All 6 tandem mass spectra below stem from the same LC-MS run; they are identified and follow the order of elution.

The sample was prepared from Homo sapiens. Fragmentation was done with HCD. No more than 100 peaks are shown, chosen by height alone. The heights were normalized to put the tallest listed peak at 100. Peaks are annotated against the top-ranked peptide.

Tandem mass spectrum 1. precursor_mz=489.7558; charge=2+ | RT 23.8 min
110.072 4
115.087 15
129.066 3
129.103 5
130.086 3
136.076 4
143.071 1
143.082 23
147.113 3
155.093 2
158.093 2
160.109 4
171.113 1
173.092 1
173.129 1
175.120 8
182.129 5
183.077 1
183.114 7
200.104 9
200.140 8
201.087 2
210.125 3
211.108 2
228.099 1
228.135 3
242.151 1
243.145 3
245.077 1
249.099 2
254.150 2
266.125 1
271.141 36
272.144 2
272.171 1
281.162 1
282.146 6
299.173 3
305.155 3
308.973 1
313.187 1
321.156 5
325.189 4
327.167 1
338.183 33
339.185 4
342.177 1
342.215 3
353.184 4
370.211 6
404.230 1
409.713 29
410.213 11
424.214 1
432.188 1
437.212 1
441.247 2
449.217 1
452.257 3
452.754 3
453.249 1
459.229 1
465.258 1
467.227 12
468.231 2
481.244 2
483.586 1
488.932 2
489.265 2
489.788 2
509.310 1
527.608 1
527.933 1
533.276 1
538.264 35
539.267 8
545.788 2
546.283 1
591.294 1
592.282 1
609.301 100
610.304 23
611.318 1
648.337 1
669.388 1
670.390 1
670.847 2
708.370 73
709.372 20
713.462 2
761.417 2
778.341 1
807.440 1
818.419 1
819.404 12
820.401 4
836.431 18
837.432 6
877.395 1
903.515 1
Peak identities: 115.087 = a2, 136.076 = immonium Y, 143.082 = b2, 158.093 = y1-17, 171.113 = int. VA, 173.092 = int. AE-28, 175.120 = y1, 183.077 = int. AE-18, 200.104 = int. AQ, 200.140 = int. QV-28, 201.087 = int. AE, 228.135 = int. QV, 242.151 = int. VAA, 243.145 = a3, 271.141 = b3, 272.144 = b3 M+1, 299.173 = int. AQV, 305.155 = y5(2+), 321.156 = y2-17, 338.183 = y2, 339.185 = y2 M+1, 342.215 = a4, 353.184 = b4-17, 370.211 = b4, 409.713 = y7-18(2+), 410.213 = y7-18(2+) M+1, 441.247 = b5, 449.217 = y3-18, 467.227 = y3, 468.231 = y3 M+1, 481.244 = prec-17(2+), 538.264 = y4, 539.267 = y4 M+1, 591.294 = y5-18, 609.301 = y5, 610.304 = y5 M+1, 708.370 = y6, 709.372 = y6 M+1, 818.419 = y7-18, 819.404 = y7-17, 820.401 = y7-17 M+1, 836.431 = y7, 837.432 = y7 M+1
Candidates, best first:
  AAQVAAEYR (almost certain)
Modified residues: none
Molecular formula: C42H67N13O14
Measured neutral mass: 977.497 Da

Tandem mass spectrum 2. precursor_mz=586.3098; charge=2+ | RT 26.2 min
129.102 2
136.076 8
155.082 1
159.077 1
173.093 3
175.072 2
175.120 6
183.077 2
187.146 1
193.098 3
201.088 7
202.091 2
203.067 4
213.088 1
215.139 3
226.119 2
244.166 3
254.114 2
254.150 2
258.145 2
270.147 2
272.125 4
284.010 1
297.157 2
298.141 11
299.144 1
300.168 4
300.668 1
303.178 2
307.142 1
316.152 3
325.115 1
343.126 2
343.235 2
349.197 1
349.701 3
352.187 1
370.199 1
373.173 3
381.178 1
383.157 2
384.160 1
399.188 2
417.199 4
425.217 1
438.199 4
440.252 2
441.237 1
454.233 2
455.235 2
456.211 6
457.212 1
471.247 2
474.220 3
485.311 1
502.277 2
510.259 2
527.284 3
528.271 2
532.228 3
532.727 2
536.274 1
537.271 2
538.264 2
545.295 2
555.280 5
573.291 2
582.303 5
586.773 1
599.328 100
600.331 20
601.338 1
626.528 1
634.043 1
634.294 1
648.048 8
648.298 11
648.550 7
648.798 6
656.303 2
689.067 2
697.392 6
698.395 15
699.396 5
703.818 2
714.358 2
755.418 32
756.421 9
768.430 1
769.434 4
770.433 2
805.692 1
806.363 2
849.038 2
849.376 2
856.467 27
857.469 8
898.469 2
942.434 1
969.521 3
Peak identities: 159.077 = int. TG, 175.072 = a2, 175.120 = y1, 187.146 = int. LT-28, 203.067 = b2, 215.139 = int. LT, 254.150 = int. GVP, 258.145 = int. TGV, 297.157 = int. PAQ, 298.141 = b3-18, 299.144 = b3-18 M+1, 300.168 = y5(2+), 300.668 = y5(2+) M+1, 303.178 = y2, 316.152 = b3, 349.701 = y6(2+), 399.188 = b4-18, 417.199 = b4, 425.217 = int. PAQQ, 456.211 = b5-18, 457.212 = b5-18 M+1, 474.220 = b5, 502.277 = y4, 545.295 = a6, 555.280 = b6-18, 573.291 = b6, 582.303 = y5-17, 599.328 = y5, 600.331 = y5 M+1, 601.338 = y5 M+2, 698.395 = y6, 699.396 = y6 M+1, 755.418 = y7, 756.421 = y7 M+1, 856.467 = y8, 857.469 = y8 M+1
Candidates, best first:
  DSLTGVPAQQR (almost certain)
Modified residues: none
Molecular formula: C48H82N16O18
Measured neutral mass: 1170.605 Da

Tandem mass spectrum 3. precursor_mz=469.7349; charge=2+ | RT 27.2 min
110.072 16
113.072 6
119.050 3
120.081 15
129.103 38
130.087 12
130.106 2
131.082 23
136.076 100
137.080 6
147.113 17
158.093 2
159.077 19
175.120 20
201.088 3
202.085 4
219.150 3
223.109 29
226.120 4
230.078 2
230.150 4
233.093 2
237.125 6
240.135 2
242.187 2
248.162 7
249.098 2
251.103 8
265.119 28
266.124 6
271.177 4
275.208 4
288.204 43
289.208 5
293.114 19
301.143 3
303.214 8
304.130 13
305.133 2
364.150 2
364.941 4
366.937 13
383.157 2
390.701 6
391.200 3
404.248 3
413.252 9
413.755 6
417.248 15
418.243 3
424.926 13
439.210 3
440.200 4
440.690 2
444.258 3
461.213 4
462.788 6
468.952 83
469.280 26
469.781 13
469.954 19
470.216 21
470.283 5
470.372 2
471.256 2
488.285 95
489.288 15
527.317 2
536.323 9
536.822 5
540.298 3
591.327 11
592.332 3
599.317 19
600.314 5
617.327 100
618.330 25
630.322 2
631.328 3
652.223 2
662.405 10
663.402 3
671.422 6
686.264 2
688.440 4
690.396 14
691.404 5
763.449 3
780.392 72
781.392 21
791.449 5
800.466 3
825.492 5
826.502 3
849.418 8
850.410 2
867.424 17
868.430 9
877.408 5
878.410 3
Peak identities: 131.082 = a2, 136.076 = immonium Y, 137.080 = immonium Y M+1, 158.093 = y1-17, 159.077 = b2, 175.120 = y1, 201.088 = int. EA, 223.109 = int. SY-28, 233.093 = int. SY-18, 251.103 = int. SY, 265.119 = int. YE-28, 266.124 = int. YE-28 M+1, 271.177 = y2-17, 288.204 = y2, 289.208 = y2 M+1, 293.114 = int. YE, 304.130 = b3-18, 305.133 = b3-18 M+1, 364.150 = int. YEA, 390.701 = y6(2+), 391.200 = y6(2+) M+1, 417.248 = y3, 488.285 = y4, 489.288 = y4 M+1, 599.317 = y5-18, 617.327 = y5, 618.330 = y5 M+1, 780.392 = y6, 781.392 = y6 M+1, 849.418 = y7-18, 867.424 = y7, 868.430 = y7 M+1
Candidates, best first:
  ASYEAEIR (almost certain)
Modified residues: none
Molecular formula: C40H63N11O15
Measured neutral mass: 937.455 Da

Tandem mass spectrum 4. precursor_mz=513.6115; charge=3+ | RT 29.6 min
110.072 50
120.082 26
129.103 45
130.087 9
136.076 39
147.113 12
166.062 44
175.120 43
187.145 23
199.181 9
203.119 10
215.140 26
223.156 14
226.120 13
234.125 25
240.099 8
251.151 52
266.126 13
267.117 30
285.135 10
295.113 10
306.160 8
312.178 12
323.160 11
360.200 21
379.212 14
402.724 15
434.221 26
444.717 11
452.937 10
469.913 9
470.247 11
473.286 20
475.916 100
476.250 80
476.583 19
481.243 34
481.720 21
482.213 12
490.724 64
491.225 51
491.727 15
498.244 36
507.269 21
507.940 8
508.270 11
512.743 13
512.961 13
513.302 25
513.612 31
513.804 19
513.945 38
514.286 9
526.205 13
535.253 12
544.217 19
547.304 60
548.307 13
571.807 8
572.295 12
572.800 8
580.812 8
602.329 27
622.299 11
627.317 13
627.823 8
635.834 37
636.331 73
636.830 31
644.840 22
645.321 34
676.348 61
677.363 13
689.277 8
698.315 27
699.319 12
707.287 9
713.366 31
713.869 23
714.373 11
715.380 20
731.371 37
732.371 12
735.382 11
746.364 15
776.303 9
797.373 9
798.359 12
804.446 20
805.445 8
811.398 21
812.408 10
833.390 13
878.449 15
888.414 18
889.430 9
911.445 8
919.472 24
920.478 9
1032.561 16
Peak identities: 110.072 = immonium H, 175.120 = y1, 223.156 = a2, 251.151 = b2, 306.160 = y2, 379.212 = b3, 402.724 = y6(2+), 434.221 = y3, 475.916 = y11(3+), 476.250 = y11(3+) M+1, 476.583 = y11(3+) M+2, 507.269 = b4, 507.940 = prec-17(3+), 508.270 = prec-17(3+) M+1, 513.612 = prec(3+), 513.945 = prec(3+) M+1, 547.304 = y4, 548.307 = y4 M+1, 571.807 = y9-18(2+), 572.295 = y9-17(2+), 572.800 = y9-17(2+) M+1, 580.812 = y9(2+), 635.834 = y10-18(2+), 636.331 = y10-17(2+), 636.830 = y10-17(2+) M+1, 644.840 = y10(2+), 676.348 = y5, 713.366 = y11(2+), 713.869 = y11(2+) M+1, 714.373 = y11(2+) M+2, 735.382 = b6, 804.446 = y6, 805.445 = y6 M+1, 919.472 = y7, 920.478 = y7 M+1, 1032.561 = y8
Candidates, best first:
  IHQQIDKELQMR (almost certain)
Modified residues: none
Molecular formula: C65H111N21O20S
Measured neutral mass: 1537.813 Da

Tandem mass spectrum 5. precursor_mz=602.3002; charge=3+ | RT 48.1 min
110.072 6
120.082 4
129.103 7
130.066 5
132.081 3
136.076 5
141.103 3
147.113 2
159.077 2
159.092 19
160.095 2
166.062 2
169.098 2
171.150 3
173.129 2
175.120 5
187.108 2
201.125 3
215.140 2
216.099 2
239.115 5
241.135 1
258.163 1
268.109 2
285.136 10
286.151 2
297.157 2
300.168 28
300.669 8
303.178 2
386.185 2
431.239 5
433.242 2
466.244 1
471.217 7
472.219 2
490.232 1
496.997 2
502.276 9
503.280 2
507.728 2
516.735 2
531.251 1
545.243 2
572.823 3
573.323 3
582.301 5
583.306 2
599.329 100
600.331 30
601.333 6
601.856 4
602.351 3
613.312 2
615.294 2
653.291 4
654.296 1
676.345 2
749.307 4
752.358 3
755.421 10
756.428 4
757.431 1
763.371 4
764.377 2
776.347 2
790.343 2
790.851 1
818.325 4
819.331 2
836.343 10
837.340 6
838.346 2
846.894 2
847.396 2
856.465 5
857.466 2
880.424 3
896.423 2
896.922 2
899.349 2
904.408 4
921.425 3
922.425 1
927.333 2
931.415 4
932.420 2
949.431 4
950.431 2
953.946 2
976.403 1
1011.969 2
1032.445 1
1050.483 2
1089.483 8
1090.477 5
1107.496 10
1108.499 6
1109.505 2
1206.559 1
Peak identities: 110.072 = immonium H, 120.082 = immonium F, 136.076 = immonium Y, 141.103 = int. PA-28, 159.077 = int. TG, 159.092 = immonium W, 160.095 = immonium W M+1, 169.098 = int. PA, 173.129 = int. SL-28, 175.120 = y1, 201.125 = int. SL, 215.140 = int. LT, 285.136 = b2, 286.151 = y2-17, 297.157 = int. PAQ, 300.168 = y5(2+), 300.669 = y5(2+) M+1, 303.178 = y2, 431.239 = y3, 471.217 = b3, 472.219 = b3 M+1, 502.276 = y4, 503.280 = y4 M+1, 516.735 = b8-18(2+), 545.243 = b9-18(2+), 582.301 = y5-17, 583.306 = y5-17 M+1, 599.329 = y5, 600.331 = y5 M+1, 601.333 = y5 M+2, 749.307 = b5, 755.421 = y7, 756.428 = y7 M+1, 757.431 = y7 M+2, 818.325 = b6-18, 819.331 = b6-18 M+1, 836.343 = b6, 837.340 = b6 M+1, 838.346 = b6 M+2, 856.465 = y8, 857.466 = y8 M+1, 921.425 = a7, 922.425 = a7 M+1, 931.415 = b7-18, 932.420 = b7-18 M+1, 949.431 = b7, 950.431 = b7 M+1, 1050.483 = b8, 1089.483 = b9-18, 1090.477 = b9-18 M+1, 1107.496 = b9, 1108.499 = b9 M+1, 1109.505 = b9 M+2, 1206.559 = b10
Candidates, best first:
  FHWYDSLTGVPAQQR (almost certain)
Modified residues: none
Molecular formula: C83H117N23O23
Measured neutral mass: 1803.879 Da

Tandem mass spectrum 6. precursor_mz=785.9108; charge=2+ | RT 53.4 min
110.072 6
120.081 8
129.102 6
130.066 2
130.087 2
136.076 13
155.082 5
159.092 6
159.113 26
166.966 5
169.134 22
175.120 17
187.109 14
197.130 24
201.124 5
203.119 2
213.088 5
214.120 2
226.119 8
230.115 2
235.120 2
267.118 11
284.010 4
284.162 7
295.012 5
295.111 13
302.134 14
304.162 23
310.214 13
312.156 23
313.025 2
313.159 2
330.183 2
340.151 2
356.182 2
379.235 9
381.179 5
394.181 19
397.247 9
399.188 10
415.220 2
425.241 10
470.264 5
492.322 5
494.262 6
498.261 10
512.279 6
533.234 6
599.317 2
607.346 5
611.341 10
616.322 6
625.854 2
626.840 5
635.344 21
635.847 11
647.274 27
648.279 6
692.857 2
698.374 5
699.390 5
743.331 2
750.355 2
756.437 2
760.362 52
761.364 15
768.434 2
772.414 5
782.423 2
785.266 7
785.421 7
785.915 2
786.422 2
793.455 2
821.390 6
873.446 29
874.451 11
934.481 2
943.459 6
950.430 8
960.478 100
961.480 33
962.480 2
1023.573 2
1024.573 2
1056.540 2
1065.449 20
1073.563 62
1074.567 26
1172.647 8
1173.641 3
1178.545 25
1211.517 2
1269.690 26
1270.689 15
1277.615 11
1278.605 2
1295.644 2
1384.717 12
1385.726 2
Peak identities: 159.113 = a2, 169.134 = int. PV-28, 175.120 = y1, 187.109 = b2, 197.130 = int. PV, 201.124 = int. LS, 213.088 = int. DP, 302.134 = b3, 304.162 = y2, 310.214 = int. PVL, 312.156 = int. VDP, 313.159 = int. VDP M+1, 381.179 = b4-18, 397.247 = int. PVLS, 399.188 = b4, 425.241 = int. DPVL, 470.264 = a5, 498.261 = b5, 533.234 = y4, 611.341 = b6, 626.840 = y11-17(2+), 635.344 = y11(2+), 635.847 = y11(2+) M+1, 647.274 = y5, 648.279 = y5 M+1, 692.857 = y12(2+), 698.374 = b7, 743.331 = y6-17, 760.362 = y6, 761.364 = y6 M+1, 785.915 = prec(2+), 786.422 = prec(2+) M+1, 793.455 = b8-18, 873.446 = y7, 874.451 = y7 M+1, 943.459 = y8-17, 960.478 = y8, 961.480 = y8 M+1, 962.480 = y8 M+2, 1056.540 = y9-17, 1073.563 = y9, 1074.567 = y9 M+1, 1172.647 = y10, 1173.641 = y10 M+1, 1269.690 = y11, 1270.689 = y11 M+1, 1384.717 = y12, 1385.726 = y12 M+1
Candidates, best first:
  SVDPVLSILNNDER (almost certain)
Modified residues: none
Molecular formula: C66H111N19O25
Measured neutral mass: 1569.807 Da